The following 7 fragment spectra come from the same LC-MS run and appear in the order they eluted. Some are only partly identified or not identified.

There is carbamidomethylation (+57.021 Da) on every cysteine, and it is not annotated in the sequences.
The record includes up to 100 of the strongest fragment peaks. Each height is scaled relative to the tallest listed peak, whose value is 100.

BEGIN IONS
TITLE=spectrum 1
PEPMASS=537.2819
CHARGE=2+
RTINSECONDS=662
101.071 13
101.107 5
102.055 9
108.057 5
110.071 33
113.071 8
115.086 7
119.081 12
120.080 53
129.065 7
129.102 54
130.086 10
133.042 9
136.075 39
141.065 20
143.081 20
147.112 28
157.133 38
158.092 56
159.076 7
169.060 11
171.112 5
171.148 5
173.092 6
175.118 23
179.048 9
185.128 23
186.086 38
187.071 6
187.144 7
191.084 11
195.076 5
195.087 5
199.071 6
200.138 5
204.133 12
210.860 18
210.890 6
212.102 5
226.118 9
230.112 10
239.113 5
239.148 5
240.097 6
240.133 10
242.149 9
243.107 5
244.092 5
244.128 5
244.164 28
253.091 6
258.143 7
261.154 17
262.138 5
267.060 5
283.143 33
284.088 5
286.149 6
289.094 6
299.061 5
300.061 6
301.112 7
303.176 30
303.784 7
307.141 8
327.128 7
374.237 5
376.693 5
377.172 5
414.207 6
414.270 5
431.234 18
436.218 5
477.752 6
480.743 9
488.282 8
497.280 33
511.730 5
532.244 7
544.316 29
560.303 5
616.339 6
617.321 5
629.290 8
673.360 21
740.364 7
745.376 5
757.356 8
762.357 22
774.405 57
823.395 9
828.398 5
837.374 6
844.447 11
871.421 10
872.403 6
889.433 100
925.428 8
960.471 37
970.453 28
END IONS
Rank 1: LAGSEQNINK (99%)
Matched intensity: 29%
Protein match: Coiled-coil domain-containing protein 63-like (LOC116296549, A0A6P8HYH2)
Residues: 72-81
Annotation: y8 at 889.433; y1-H2O at 129.102; a2 at 157.133; y9 at 960.471; y1 at 147.112; b2 at 185.128; y2 at 261.154; imm. Q at 101.071; y1-NH3 at 130.086; y8-H2O at 871.421; b3 at 242.149; y9++ at 480.743; imm. E at 102.055; y4 at 488.282; y8-NH3 at 872.403; y5 at 616.339; imm. K at 101.107; y8-H2O++ at 436.218; y2-NH3 at 244.128; y6 at 745.376; y3 at 374.237
Likely also present: NADTEIQQR (2+, m/z 537.76): y1 at 175.118; b2 at 186.086; b3 at 301.112; y2 at 303.176; y3 at 431.234; y4 at 544.316; y5 at 673.360; y6 at 774.405

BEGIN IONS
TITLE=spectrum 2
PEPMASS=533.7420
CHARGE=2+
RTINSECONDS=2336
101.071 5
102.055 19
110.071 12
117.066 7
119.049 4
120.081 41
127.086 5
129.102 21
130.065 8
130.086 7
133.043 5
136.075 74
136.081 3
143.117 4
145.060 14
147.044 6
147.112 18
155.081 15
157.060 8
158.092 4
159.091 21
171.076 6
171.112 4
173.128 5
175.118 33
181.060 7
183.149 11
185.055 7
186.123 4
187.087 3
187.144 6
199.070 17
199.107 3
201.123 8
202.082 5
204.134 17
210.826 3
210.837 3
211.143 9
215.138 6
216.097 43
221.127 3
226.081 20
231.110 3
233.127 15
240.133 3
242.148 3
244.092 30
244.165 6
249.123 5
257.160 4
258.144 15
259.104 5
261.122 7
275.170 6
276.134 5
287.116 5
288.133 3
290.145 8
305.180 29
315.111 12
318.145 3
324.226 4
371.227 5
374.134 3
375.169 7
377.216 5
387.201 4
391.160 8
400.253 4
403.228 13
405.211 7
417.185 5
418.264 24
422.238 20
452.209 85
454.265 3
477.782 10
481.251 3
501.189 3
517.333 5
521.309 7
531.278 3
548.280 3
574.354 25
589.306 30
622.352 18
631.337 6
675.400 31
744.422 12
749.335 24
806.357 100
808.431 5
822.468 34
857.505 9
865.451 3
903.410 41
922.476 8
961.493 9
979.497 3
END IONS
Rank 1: YPGCWLDR (98%)
Matched intensity: 38%
Protein match: Sodium/potassium-transporting ATPase subunit alpha (LOC116297980, A0A6P8IAD9)
Residues: 1067-1074
Annotation: y6 at 806.357; y7++ at 452.209; imm. Y at 136.075; y7 at 903.410; y1 at 175.118; y4 at 589.306; y5 at 749.335; imm. W at 159.091; a2 at 233.127; y3 at 403.228; int(PGC) at 315.111; y2 at 290.145; b2 at 261.122; y5++ at 375.169; imm. C(cam) at 133.043; y1-NH3 at 158.092; int(PGCW) at 501.189; b3 at 318.145

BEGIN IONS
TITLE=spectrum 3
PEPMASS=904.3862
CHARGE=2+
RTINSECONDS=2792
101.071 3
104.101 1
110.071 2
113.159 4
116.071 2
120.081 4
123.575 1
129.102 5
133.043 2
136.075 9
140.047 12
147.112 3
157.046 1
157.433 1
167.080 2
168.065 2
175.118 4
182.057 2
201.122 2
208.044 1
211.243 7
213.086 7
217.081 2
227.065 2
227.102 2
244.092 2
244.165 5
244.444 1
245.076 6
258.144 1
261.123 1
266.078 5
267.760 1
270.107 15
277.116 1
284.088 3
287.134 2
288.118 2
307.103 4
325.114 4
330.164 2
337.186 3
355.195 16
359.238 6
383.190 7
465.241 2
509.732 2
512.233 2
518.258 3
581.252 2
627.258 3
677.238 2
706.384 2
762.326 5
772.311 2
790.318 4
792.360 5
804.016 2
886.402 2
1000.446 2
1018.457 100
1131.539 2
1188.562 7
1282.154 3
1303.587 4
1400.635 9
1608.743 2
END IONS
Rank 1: EDYPDGIPECGTDALR (90%)
Matched intensity: 62%
Protein match: Valine--tRNA ligase (LOC116300703, A0A6P8IFF6)
Residues: 743-758
Annotation: y9 at 1018.457; int(PDG) at 270.107; imm. Y at 136.075; y13 at 1400.635; int(PD) at 213.086; int(PDGI) at 383.190; y11 at 1188.562; b2 at 245.076; y3 at 359.238; a7 at 762.326; y7 at 792.360; y12 at 1303.587; b7 at 790.318; y1 at 175.118; y9++ at 509.732; b2-H2O at 227.065; b7-H2O at 772.311; int(PE) at 227.102; y9-H2O at 1000.446; int(TDA) at 288.118; a2 at 217.081; imm. C(cam) at 133.043; y10 at 1131.539; b6 at 677.238; int(YP) at 261.123

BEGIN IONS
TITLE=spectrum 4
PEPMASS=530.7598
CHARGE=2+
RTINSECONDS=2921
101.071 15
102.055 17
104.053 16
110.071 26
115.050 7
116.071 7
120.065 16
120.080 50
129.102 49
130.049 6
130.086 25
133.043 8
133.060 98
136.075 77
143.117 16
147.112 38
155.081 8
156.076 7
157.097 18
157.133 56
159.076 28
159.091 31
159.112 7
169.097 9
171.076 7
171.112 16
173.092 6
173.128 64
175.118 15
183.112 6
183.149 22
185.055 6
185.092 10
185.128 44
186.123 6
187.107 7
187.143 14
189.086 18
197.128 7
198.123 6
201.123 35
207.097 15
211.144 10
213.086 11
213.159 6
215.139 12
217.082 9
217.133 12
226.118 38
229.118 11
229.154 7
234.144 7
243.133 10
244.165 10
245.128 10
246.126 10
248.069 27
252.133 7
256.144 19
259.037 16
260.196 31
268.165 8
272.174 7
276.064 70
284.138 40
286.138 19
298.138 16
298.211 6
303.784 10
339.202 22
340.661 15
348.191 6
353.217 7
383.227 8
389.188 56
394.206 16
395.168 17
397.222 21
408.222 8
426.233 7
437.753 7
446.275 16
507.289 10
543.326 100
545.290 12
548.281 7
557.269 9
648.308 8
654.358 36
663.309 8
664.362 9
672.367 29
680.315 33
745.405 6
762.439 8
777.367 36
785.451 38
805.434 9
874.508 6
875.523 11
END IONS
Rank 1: DCIEPWLK (98%)
Matched intensity: 27%
Protein match: RING-type E3 ubiquitin transferase (LOC116303635, A0A6P8IQ83)
Residues: 190-197
Annotation: y4 at 543.326; b2 at 276.064; y1-H2O at 129.102; y1 at 147.112; y6 at 785.451; y5-H2O at 654.358; imm. W at 159.091; y2 at 260.196; y5 at 672.367; a2 at 248.069; y1-NH3 at 130.086; int(PWL) at 397.222; imm. E at 102.055; y3 at 446.275; imm. C(cam) at 133.043

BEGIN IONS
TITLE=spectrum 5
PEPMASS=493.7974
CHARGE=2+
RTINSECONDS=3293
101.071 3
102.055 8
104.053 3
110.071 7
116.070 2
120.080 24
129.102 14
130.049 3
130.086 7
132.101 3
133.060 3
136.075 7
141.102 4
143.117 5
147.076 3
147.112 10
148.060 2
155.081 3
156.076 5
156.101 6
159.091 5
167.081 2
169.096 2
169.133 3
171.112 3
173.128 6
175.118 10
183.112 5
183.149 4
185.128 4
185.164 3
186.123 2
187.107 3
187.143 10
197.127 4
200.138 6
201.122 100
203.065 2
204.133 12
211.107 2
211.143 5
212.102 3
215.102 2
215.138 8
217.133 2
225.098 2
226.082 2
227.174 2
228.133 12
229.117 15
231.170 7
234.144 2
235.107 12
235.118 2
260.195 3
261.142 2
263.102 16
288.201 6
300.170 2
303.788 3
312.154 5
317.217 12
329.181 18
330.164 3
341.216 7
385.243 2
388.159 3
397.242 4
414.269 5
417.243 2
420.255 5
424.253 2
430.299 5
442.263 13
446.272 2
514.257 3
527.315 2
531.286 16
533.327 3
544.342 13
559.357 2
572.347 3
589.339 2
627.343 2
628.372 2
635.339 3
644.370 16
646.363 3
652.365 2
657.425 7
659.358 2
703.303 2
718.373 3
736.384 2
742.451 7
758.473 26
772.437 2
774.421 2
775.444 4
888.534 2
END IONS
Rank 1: DITLNIIGK (99%)
Matched intensity: 44%
Protein match: Uncharacterized protein LOC116300680 isoform X1 (LOC116300680, A0A6P8IFD1)
Residues: 4767-4775
Annotation: a2 at 201.122; y7 at 758.473; int(TLN) at 329.181; b2 at 229.117; y1-H2O at 129.102; y5 at 544.342; int(ITLN) at 442.263; y3 at 317.217; y2 at 204.133; y1 at 147.112; y1-NH3 at 130.086; int(LNI) at 341.216; y6 at 657.425; y4 at 430.299; b3-H2O at 312.154; b3 at 330.164; y2-NH3 at 187.107; b2-H2O at 211.107; b6-H2O at 652.365; y5-NH3 at 527.315; y2-H2O at 186.123

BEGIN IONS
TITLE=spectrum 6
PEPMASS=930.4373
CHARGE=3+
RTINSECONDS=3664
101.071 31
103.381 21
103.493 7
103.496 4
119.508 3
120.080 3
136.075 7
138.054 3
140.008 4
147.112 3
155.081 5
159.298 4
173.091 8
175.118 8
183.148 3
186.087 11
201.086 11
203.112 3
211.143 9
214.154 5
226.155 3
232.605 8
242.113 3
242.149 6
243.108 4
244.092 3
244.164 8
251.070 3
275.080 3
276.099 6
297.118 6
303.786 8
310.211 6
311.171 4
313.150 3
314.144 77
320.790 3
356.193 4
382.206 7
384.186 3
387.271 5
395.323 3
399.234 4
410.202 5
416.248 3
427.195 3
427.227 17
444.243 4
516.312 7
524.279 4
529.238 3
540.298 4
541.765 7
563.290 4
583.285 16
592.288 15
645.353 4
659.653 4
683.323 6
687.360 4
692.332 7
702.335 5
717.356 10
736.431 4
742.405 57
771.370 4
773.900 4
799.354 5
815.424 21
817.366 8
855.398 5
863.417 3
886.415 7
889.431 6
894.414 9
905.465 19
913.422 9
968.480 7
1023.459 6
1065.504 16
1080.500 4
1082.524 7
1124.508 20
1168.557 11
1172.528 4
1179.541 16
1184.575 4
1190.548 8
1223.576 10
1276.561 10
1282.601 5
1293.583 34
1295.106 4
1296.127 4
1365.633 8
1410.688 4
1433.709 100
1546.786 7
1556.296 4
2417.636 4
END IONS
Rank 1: AEPGSALHEYINTINNCYPEEIVR (90%)
Matched intensity: 27%
Protein match: Sperm-associated antigen 6 (LOC116290057, A0A6P8HJY2)
Residues: 464-487
Annotation: y6 at 742.405; y10 at 1293.583; y7 at 905.465; y9 at 1179.541; y8 at 1065.504; b2 at 201.086; b11 at 1168.557; y10-NH3 at 1276.561; a2 at 173.091; b13-H2O at 1365.633; y1 at 175.118; y4 at 516.312; imm. Y at 136.075; b13++ at 692.332; b13-H2O++ at 683.323; y3 at 387.271; b12 at 1282.601; y22++ at 1295.106; int(PGSALH) at 563.290; y5 at 645.353; int(PGSA) at 313.150; int(PGS) at 242.113
Likely also present: ANQLPLVTEFSDETAPK (2+, m/z 930.47): y1 at 147.112; b2 at 186.087; y2 at 244.164; b3 at 314.144; y4 at 416.248; b4 at 427.227; b5 at 524.279; b7 at 736.431; y8 at 894.414; y9 at 1023.459; y10 at 1124.508; y11 at 1223.576; y13 at 1433.709; y14 at 1546.786

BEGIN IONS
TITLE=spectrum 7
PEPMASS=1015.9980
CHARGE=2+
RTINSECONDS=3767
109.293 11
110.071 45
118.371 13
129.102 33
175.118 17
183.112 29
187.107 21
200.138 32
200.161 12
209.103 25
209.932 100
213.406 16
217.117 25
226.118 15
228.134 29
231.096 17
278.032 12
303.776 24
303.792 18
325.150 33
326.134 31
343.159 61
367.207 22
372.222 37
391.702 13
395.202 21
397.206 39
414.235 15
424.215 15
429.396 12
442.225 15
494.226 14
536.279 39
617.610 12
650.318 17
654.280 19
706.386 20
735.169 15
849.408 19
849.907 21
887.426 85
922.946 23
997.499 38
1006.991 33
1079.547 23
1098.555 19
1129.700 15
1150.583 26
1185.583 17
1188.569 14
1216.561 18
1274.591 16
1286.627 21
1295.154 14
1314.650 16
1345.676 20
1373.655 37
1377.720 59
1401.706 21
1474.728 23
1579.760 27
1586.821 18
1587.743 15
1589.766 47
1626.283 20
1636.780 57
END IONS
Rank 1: unknown

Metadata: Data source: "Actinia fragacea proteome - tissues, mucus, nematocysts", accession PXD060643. Organism of origin: Actinia fragacea. Sample details: extract: SDT buffer protein extract, trypsin digest. The sample was digested using trypsin. Data were collected with HCD fragmentation on Q Exactive HF.